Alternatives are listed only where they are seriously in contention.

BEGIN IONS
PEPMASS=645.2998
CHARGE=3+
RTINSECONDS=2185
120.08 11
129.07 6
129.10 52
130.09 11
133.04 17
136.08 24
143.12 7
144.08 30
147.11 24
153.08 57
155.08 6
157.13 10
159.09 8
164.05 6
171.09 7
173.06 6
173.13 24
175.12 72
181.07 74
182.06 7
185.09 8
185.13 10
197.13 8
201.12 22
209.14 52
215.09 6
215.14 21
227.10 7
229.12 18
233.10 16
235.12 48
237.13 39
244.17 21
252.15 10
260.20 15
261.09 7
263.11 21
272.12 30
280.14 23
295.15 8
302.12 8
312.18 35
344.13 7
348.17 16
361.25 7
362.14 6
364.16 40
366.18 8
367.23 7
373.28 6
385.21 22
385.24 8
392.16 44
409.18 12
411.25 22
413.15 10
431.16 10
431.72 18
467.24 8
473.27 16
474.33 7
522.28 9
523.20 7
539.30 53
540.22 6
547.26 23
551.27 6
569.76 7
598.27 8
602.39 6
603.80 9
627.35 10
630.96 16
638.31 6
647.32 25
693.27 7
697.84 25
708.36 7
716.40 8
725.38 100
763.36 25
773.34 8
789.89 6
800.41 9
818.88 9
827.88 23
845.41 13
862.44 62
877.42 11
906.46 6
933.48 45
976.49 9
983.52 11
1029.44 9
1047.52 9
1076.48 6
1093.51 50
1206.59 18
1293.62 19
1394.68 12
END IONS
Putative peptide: [Carbamyl]-HVEMTSLC[Carbamidomethyl]AHWQVHR
Posterior probability: 99%
Other candidates: none found
Formula: C82H124N28O23S2; Monoisotopic mass: 1932.8836 Da; Intensity explained: 60%; From protein: Collagen alpha-1(XIV) chain (COL14A1, Q05707); Position in protein: 929-943; Species: Homo sapiens; Observed mass: 1932.878 Da
Peak identities:
y1	175.12
y2	312.18
y3	411.25
y4	539.30
y5	725.38
y6	862.44
y6++	431.72
y7	933.48
y7++	467.24
y8	1093.51
y8++	547.26
y9	1206.59
y9++	603.80
y10	1293.62
y10++	647.32
y11	1394.68
y11++	697.84
y12++	763.36
y13++	827.88
y14++	877.42
b1	181.07
b2	280.14
b3	409.18
b4	540.22
y2-NH3	295.15
y4-NH3	522.28
y5-NH3	708.36
y6-NH3	845.41
y8-NH3	1076.48
y10-H2O++	638.31
y13-H2O++	818.88
a1	153.08
a2	252.15
internal SL-CO	173.13
internal SL	201.12
internal VH-CO	209.14
internal MT-H2O	215.09
internal VE	229.12
internal MT	233.10
internal VH	237.13
internal EM	261.09
internal EMT-H2O	344.13
internal EMT	362.14
internal HWQV	551.27
immonium C(cam)	133.04
immonium W	159.09

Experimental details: Derived from Homo sapiens. Protein digestion was performed with trypsin. Fragmentation was carried out by HCD.